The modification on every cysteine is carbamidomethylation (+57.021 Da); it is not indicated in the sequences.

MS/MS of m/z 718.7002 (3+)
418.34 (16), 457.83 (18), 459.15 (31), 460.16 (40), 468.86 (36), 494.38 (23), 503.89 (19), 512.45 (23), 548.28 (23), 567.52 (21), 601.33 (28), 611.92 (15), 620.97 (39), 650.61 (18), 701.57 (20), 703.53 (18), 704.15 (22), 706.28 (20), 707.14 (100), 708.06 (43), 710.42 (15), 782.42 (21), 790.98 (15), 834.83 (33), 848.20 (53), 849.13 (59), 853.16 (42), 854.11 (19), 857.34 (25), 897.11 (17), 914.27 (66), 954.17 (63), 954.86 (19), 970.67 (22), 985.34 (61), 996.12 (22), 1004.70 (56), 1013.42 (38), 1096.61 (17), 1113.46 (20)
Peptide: NTNRPAQATSQAGQNRPNTK
Reliability: 0.99
Modifications: none; Elemental formula: C85H144N34O32; Precursor error: +4.7 ppm; Share of listed intensity explained: 50%; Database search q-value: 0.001; From protein: Translation initiation factor IF-2 (infB, A0A2T5IKA0); Location: 128-147; Taxon: Trichococcus patagoniensis
Assigned peaks: [(459.15, "y4"), (857.34, "y7"), (914.27, "y8"), (457.83, "y8 2+"), (985.34, "y9"), (1113.46, "y10"), (834.83, "y16 2+"), (782.42, "b7"), (853.16, "b8"), (620.97, "b12 2+"), (848.20, "b16 2+"), (897.11, "b17 2+"), (1004.70, "b19 2+"), (548.28, "y10-H2O 2+"), (611.92, "b12-H2O 2+"), (704.15, "b14-H2O 2+"), (954.17, "b18 2+ or b9"), (854.11, "b8 isotope")]

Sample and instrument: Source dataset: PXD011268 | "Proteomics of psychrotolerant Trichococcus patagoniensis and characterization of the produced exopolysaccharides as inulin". The sample was prepared from Trichococcus patagoniensis. Recorded for this sample: strain: DSM 18806T; material: cells; treatment: growth at 0 °C; extract: French press lysate, in-gel tryptic digest; fraction: gel slice a. The protease here was trypsin. Fragmentation by CID; spectra measured on LTQ Orbitrap. Fragment tolerance: 0.5 m/z.